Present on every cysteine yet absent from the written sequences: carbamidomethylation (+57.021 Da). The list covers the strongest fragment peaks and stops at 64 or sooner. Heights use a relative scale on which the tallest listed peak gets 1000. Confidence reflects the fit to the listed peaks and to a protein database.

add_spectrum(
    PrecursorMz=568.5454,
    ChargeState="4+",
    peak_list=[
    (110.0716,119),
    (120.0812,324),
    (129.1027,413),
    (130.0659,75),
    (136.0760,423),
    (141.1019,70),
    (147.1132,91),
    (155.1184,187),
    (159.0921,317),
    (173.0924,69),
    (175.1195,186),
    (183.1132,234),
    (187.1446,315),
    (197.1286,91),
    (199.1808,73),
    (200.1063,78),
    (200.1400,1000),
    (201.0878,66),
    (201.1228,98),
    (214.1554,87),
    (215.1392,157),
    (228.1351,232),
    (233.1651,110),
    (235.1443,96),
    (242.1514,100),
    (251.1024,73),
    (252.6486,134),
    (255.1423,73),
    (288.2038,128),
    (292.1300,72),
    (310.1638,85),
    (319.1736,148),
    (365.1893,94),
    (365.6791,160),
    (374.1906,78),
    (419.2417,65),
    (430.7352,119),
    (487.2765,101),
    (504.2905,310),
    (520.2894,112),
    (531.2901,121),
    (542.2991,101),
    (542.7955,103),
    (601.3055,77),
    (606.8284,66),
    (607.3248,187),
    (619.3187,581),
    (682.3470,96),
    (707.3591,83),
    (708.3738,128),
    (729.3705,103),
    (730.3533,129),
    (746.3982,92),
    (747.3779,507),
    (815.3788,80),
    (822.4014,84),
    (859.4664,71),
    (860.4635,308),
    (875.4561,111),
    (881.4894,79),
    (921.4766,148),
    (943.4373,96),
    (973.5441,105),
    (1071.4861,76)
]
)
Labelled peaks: 159.0921 (imm W), 173.0924 (EA-CO internal), 175.1195 (y1+), 200.1400 (a2+), 201.0878 (EA internal), 214.1554 (QL-CO internal), 228.1351 (b2+), 242.1514 (QL internal), 252.6486 (y5++), 310.1638 (y6++), 319.1736 (y3+), 365.1893 (y7-H2O++), 365.6791 (y7-NH3++), 374.1906 (y7++), 430.7352 (y8++), 487.2765 (y9++), 504.2905 (y5+), 542.2991 (y10-H2O++), 542.7955 (y10-NH3++), 601.3055 (y6-H2O+), 606.8284 (y11-NH3++), 619.3187 (y6+), 729.3705 (y7-H2O+), 730.3533 (y7-NH3+), 747.3779 (y7+), 860.4635 (y8+), 973.5441 (y9+)
Interpretation: NLGNWKEEAQQLLQN[Deamidated]GKSGR, 90%
Mods: deamidation on N15; Calculated mass: 2270.1404 Da; Bonds covered: 8 of 19; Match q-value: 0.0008; Protein: Laminin subunit gamma-2 (LAMC2, Q13753); Protein positions: 898-917; Species: Homo sapiens

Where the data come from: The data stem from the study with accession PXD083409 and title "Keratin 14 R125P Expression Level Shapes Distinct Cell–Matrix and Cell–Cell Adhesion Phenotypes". Sample species: Homo sapiens. Peptides were produced with trypsin as the protease. MS instrument: Q Exactive HF.